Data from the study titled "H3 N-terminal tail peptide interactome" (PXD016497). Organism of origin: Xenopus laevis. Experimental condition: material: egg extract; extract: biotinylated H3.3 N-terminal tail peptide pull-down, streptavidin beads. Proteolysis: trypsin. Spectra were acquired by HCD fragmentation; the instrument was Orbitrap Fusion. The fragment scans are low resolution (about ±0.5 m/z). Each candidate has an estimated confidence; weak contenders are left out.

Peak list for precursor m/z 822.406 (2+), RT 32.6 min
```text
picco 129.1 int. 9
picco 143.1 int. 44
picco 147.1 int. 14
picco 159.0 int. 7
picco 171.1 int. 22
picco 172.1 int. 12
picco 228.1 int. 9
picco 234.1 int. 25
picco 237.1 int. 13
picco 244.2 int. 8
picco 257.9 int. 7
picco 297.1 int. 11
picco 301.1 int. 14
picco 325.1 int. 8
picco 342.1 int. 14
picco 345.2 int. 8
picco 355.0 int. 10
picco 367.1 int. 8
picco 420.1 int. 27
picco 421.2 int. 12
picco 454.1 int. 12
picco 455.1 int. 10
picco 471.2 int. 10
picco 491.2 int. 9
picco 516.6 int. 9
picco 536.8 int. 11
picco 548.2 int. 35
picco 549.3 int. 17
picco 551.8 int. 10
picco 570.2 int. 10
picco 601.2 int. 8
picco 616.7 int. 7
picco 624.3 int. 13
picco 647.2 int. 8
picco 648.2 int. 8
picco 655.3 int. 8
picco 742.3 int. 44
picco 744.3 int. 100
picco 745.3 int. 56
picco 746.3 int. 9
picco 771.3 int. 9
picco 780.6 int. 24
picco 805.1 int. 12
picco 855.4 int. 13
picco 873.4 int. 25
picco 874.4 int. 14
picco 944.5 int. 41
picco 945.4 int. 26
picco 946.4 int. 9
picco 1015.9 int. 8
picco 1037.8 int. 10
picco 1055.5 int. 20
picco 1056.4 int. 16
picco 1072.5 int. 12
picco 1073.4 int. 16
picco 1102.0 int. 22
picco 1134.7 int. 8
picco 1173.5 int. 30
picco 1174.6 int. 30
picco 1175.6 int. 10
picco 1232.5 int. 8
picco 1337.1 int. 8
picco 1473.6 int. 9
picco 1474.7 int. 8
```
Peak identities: 129.1 = y1-H2O, 143.1 = a2, 147.1 = y1, 159.0 = imm(W), 171.1 = b2, 228.1 = b3, 234.1 = y2, 325.1 = b4-NH3, 342.1 = b4, 420.1 = y3, 454.1 = b5-NH3, 471.2 = b5, 491.2 = y4, 536.8 = y10++, 548.2 = y5, 549.3 = y5 iso1, 647.2 = y6, 744.3 = y7, 745.3 = y7 iso1, 771.3 = b8, 855.4 = y8-H2O, 873.4 = y8, 874.4 = y8 iso1, 944.5 = y9, 945.4 = y9 iso1, 1055.5 = y10-NH3, 1056.4 = y10-NH3 iso1, 1072.5 = y10, 1173.5 = y11, 1473.6 = y14, 1474.7 = y14 iso1
Best candidate: AVGNETQAEPVGAWSK (confident, 99%)
PTMs: none
Formula: C71H110N20O25
Theoretical neutral mass: 1642.7951 Da
Bond coverage: 14 of 15
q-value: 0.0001